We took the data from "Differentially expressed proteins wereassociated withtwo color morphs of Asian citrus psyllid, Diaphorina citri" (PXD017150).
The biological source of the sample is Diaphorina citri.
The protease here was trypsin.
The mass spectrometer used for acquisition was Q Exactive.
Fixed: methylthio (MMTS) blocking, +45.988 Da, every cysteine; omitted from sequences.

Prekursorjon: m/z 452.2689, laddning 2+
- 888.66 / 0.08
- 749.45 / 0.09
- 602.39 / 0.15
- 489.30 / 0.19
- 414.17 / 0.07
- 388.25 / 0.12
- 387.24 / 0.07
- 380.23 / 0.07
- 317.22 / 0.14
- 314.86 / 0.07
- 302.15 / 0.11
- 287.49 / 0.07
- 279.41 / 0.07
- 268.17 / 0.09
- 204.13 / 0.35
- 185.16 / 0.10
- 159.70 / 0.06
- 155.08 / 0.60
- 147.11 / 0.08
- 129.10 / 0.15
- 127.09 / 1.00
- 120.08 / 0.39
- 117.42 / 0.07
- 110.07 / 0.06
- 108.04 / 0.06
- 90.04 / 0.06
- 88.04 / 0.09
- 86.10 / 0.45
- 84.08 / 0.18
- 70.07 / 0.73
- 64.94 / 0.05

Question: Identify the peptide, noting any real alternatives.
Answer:
- GPFITALGK 99%

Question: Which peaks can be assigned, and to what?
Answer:
147.11: y1 +K
204.13: y2 +G
317.22: y3 +L
388.25: y4 +A
489.30: y5 +T
602.39: y6 +I
749.45: y7 +F
155.08: b2 +GP
302.15: b3 +F
129.10: y1-H2O
127.09: a2
70.07: immonium P
84.08: immonium K-NH3
86.10: immonium L/I
120.08: immonium F